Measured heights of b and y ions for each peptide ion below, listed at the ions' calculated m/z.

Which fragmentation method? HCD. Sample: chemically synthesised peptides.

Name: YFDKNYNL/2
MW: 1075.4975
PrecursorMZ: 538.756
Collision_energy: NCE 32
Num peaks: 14
132.102 46 y1
246.145 22 y2
311.139 38 b2
409.208 5 y3
416.187 5 b6++
426.166 27 b3
523.251 8 y4
554.261 19 b4
651.346 11 y5
668.304 70 b5
766.373 100 y6
831.367 43 b6
913.441 46 y7
945.410 22 b7

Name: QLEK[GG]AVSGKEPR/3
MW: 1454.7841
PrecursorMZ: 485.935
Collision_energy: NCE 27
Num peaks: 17
242.150 10 b2
265.158 6 y4++
272.172 100 y2
293.669 12 y5++
337.185 51 y6++
386.719 22 y7++
401.214 14 y3
422.238 35 y8++
529.309 9 y4
543.307 39 y9++
586.331 38 y5
592.817 4 b10++
607.828 72 y10++
664.370 25 y11++
673.363 100 y6
772.431 13 y7
843.468 11 y8

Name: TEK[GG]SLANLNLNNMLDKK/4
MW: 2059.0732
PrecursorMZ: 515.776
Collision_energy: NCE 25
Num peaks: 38
138.108 3 y2++
147.113 6 y1
231.098 23 b2
237.121 3 b3++
275.208 14 y2
280.637 1 b4++
337.179 6 b5++
372.698 10 b6++
374.705 1 y6++
390.235 3 y3
401.557 3 y10+++
429.719 6 b7++
431.726 5 y7++
439.571 4 y11+++
473.235 5 b3
486.261 4 b8++
488.268 23 y8++
503.319 10 y4
543.283 3 b9++
545.290 70 y9++
560.267 6 b4
599.825 3 b10++
601.832 51 y10++
610.668 43 y15+++
634.359 7 y5
653.682 4 y16+++
658.853 100 y11++
673.352 13 b5
694.372 68 y12++
713.868 4 b12++
744.389 12 b6
748.402 6 y6
750.914 4 y13++
794.430 6 y14++
858.432 12 b7
862.445 10 y7
975.529 3 y8
1089.572 5 y9

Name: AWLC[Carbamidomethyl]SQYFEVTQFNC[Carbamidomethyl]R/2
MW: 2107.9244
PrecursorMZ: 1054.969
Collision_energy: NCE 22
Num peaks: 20
258.124 12 b2
371.208 10 b3
449.193 42 y3
531.238 8 b4
596.261 36 y4
724.320 15 y5
746.329 8 b6
825.367 100 y6
909.392 10 b7
924.436 46 y7
926.411 46 y14++
1053.478 47 y8
1056.461 12 b8
1185.503 34 b9
1200.547 61 y9
1284.572 45 b10
1363.610 37 y10
1491.669 10 y11
1578.701 28 y12
1738.731 11 y13

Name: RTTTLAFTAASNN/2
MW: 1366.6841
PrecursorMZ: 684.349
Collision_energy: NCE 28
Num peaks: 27
133.061 26 y1
247.104 58 y2
258.156 1 b2
322.690 3 b6++
334.136 53 y3
359.204 4 b3
396.224 8 b7++
405.173 28 y4
446.748 32 b8++
460.251 9 b4
476.210 14 y5
482.267 29 b9++
517.785 29 b10++
561.301 13 b11++
573.336 32 b5
577.258 17 y6
618.323 3 b12++
644.373 56 b6
724.326 9 y7
791.441 74 b7
795.363 3 y8
892.489 53 b8
908.447 1 y9
963.526 82 b9
1034.563 100 b10
1121.595 50 b11
1235.638 12 b12